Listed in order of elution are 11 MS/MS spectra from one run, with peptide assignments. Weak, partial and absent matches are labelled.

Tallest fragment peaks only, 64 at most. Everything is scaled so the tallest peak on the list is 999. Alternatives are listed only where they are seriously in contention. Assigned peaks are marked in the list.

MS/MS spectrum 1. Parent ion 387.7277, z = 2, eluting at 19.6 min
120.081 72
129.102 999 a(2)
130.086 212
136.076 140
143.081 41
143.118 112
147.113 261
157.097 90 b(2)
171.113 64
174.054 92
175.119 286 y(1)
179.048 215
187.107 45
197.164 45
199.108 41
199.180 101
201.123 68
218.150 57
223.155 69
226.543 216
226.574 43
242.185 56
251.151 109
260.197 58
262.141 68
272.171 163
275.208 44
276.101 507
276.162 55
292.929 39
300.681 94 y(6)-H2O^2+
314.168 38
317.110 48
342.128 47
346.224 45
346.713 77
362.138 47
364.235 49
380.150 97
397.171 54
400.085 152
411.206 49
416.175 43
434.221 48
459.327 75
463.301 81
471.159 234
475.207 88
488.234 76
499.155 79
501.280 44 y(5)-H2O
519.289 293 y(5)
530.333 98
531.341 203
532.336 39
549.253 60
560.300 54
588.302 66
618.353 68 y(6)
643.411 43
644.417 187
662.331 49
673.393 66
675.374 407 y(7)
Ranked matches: {"VGVGTVSR": "65%", "something unlisted": "35%"}

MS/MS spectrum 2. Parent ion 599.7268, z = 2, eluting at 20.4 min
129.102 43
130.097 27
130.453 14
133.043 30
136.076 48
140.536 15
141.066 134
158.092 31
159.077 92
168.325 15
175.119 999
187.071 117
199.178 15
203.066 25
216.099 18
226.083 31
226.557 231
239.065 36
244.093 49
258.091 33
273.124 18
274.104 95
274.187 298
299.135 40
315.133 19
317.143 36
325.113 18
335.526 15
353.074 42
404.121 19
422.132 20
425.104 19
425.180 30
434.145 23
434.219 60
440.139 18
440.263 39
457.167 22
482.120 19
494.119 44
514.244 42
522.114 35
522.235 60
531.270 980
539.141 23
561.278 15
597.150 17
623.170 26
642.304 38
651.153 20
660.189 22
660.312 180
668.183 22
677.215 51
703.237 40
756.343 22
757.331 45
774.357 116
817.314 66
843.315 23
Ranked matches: no confident match

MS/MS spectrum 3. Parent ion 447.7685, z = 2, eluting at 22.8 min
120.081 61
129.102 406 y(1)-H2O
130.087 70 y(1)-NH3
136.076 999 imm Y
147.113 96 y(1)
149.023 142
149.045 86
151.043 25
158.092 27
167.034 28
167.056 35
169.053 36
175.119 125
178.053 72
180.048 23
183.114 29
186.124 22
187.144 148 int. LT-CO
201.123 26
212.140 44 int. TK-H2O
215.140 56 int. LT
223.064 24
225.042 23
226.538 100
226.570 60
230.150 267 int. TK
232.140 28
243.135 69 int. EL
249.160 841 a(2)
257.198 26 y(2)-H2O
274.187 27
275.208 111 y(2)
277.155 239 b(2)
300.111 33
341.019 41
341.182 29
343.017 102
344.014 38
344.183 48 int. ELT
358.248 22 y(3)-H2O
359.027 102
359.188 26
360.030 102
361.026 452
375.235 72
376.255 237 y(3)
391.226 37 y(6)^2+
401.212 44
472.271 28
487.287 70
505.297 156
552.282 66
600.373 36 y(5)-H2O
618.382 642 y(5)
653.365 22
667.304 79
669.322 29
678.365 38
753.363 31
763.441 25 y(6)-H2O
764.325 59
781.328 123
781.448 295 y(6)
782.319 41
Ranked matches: {"LYELTKK": "55%", "LYLETKK": "20%", "something unlisted": "25%"}

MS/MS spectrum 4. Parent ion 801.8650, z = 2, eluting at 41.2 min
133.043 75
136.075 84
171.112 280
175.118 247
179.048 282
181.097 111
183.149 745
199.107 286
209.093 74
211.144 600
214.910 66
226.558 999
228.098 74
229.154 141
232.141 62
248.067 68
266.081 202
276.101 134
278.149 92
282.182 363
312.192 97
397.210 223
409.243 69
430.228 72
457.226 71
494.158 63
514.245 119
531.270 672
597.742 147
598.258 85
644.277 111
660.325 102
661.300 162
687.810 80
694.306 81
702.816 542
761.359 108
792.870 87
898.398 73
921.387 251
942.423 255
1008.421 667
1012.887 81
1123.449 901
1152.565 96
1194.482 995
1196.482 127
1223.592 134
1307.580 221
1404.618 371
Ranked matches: no peptide assigned

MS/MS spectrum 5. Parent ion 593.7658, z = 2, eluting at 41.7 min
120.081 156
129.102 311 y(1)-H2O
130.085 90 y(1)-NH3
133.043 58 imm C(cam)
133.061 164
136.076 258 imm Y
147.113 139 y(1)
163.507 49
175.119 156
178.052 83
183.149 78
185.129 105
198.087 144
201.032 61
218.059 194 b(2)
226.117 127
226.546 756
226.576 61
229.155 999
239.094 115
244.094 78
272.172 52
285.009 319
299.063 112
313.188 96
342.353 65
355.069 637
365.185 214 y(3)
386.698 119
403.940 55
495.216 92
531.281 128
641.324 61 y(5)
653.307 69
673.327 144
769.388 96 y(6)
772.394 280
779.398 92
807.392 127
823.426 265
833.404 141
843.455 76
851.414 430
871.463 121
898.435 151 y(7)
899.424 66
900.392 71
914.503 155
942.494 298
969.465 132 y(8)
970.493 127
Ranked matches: {"GC[Carbamidomethyl]AEQYISMK": "90%"}
Order taken from the database: G1-C2, Y6-I7, S8-M9

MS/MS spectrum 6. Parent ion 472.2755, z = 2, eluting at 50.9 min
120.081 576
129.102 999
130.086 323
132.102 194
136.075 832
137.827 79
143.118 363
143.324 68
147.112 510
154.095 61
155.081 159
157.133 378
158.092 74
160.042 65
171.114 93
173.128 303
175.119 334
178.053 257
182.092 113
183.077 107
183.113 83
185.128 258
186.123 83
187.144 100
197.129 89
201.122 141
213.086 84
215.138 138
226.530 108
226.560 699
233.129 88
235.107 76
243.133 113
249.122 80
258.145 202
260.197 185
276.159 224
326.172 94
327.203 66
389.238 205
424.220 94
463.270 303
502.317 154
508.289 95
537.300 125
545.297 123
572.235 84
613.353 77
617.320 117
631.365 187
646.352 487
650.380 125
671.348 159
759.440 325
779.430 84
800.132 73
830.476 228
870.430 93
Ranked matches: no peptide assigned

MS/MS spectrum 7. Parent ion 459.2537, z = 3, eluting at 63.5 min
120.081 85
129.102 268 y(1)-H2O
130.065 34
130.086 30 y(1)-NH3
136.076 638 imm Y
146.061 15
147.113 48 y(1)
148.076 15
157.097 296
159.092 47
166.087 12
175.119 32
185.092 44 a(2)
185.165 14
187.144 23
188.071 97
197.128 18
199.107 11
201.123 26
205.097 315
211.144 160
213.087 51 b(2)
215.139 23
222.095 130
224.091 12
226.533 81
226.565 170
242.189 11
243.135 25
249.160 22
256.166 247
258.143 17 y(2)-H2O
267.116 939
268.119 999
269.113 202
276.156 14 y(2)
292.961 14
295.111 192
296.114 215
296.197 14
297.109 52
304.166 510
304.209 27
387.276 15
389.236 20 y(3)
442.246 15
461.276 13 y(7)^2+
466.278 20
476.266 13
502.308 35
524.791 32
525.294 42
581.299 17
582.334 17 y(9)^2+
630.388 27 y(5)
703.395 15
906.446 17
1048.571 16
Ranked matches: {"DPELYKQLLEK": "85%", "something unlisted": "15%"}
Order taken from the database: D1-P2, E3-L4, Y5-K6, Q7-L8

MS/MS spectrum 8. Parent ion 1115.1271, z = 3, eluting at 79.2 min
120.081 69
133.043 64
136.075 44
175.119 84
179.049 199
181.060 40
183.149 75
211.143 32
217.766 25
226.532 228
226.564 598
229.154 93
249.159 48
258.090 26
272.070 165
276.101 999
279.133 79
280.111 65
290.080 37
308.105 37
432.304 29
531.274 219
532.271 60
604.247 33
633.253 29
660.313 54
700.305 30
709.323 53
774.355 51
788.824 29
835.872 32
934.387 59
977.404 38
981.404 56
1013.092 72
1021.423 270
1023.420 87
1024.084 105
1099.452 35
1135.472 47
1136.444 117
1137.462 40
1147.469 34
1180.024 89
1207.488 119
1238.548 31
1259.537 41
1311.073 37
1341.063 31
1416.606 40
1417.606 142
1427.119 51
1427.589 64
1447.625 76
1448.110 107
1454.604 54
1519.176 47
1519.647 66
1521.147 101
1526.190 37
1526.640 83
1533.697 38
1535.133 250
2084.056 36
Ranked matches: unknown

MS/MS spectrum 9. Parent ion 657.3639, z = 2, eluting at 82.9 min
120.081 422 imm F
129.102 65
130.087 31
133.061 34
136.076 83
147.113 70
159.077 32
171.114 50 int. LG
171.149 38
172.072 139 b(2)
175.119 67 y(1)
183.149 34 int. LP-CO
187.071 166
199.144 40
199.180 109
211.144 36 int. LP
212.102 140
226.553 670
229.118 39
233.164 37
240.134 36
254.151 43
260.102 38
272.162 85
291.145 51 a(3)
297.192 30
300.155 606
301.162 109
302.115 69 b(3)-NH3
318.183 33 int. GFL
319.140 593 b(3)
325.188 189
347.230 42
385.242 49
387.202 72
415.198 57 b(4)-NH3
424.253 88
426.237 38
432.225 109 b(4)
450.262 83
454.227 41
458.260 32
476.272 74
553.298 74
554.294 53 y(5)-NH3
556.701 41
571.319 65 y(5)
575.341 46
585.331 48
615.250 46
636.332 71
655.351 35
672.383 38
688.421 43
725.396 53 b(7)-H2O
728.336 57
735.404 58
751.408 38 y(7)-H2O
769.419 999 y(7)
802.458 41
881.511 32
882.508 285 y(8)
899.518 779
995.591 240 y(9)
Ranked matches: {"NGFLLPTPLGER": "95%"}
Order taken from the database: N1-G2, P6-T7, P8-E11
Further peaks fit a co-eluting peptide: ADLIPNLVETVK/2 at m/z 656.38, with y(1) (147.113) | b(2) (187.071) | b(3) (300.155) | y(3) (347.230) | y(4) (476.272) | y(5) (575.341) | y(6) (688.421) | y(8) (899.518)

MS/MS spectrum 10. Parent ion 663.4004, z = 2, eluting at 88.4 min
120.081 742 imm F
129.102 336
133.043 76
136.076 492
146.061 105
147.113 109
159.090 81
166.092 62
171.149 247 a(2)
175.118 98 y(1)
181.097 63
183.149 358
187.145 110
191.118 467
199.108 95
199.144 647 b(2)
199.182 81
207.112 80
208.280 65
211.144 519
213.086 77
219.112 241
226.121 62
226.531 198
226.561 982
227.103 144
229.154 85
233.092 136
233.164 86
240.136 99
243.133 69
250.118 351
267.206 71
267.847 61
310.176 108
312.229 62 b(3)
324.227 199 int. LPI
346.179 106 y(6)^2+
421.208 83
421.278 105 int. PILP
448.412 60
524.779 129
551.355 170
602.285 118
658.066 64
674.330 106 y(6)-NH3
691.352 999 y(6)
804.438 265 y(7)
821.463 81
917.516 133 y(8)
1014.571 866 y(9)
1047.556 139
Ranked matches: {"VVLPILPGNFTR": "95%"}
Order taken from the database: P7-T11

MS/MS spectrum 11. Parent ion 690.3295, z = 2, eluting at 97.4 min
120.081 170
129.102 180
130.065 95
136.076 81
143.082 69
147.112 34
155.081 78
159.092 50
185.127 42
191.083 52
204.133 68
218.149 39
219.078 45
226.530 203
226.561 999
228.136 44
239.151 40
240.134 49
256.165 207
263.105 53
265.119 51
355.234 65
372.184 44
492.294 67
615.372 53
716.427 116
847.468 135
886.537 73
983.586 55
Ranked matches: none found

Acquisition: Taxon: Fervidobacterium changbaicum. Sample details: strain: CBS-1; genome: CP026721. The digestion used trypsin. The data come from Orbitrap Exploris 480.